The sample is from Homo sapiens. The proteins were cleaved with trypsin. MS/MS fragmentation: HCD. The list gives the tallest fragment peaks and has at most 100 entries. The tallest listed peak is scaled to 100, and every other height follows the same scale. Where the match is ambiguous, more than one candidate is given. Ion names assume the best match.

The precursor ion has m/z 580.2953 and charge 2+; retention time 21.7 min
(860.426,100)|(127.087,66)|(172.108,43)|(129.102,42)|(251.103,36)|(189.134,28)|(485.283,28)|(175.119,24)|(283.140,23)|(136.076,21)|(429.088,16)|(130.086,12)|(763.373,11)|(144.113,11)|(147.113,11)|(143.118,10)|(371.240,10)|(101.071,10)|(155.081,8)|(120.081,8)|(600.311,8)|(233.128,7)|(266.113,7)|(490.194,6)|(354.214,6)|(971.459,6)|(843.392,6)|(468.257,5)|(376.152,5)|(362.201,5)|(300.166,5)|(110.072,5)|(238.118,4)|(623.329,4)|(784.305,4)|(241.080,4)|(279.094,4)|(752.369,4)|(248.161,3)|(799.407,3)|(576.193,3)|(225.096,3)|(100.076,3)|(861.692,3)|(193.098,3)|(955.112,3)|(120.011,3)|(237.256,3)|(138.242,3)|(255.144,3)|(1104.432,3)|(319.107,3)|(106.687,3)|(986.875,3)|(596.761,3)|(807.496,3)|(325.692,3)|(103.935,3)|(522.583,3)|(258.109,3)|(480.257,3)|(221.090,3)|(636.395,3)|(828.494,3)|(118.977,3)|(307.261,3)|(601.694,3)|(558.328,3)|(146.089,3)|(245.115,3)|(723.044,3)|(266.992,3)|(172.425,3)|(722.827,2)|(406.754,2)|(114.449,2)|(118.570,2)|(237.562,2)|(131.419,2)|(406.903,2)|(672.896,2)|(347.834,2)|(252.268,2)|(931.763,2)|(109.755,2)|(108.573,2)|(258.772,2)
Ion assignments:
175.119	y1
371.240	y3
485.283	y4
600.311	y5
763.373	y6
860.426	y7
172.108	b1
300.166	b2
354.214	y3-NH3
468.257	y4-NH3
843.392	y7-NH3
971.459	y8-NH3
283.140	b2-NH3
144.113	a1
376.152	internal-PYD
490.194	internal-PYDN
101.071	Q immonium
136.076	Y immonium
Candidate: [+43.0058]-KQPYDNPVR
Estimated confidence: almost certain
Molecular formula: C50H78N16O16
Monoisotopic mass: 1158.5782 Da
From protein: Transmembrane 9 superfamily member 4 (TM9SF4, Q92544)
Organism: Homo sapiens
Precursor neutral mass: 1158.576 Da
Residues whose order the peaks leave open: P7-V8